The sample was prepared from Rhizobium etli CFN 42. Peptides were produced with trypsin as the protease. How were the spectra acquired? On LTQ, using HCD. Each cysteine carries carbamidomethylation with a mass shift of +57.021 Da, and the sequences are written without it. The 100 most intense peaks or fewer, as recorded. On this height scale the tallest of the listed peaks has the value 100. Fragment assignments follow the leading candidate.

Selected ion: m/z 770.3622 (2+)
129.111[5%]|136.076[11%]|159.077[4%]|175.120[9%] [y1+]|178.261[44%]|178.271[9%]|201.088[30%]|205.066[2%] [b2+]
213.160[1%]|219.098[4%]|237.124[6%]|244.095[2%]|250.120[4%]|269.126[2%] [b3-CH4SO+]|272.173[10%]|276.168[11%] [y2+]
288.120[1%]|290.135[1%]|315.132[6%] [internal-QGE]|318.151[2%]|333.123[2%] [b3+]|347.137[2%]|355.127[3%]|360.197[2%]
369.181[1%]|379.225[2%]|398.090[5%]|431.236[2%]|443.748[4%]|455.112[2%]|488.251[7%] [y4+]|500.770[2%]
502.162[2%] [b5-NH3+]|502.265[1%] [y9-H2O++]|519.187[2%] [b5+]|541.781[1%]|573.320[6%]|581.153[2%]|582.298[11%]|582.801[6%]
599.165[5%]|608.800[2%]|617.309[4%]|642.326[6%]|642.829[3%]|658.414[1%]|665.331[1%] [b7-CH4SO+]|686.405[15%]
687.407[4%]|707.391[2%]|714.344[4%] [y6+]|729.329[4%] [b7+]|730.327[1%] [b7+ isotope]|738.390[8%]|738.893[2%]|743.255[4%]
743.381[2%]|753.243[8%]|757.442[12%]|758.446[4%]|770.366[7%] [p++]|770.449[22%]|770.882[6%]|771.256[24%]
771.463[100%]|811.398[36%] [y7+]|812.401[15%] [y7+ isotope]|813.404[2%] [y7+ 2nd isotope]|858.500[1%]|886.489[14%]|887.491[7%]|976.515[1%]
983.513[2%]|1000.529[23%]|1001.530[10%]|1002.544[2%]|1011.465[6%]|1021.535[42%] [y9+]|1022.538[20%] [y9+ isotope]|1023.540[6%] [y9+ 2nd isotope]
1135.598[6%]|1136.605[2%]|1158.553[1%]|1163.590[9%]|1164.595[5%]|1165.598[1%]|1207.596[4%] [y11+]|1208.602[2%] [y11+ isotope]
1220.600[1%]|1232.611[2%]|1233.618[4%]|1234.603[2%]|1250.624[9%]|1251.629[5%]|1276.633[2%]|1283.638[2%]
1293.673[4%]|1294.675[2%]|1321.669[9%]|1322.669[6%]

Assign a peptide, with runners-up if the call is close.
* GM(ox)QGEPLPPEPDTR (confidence 0.99)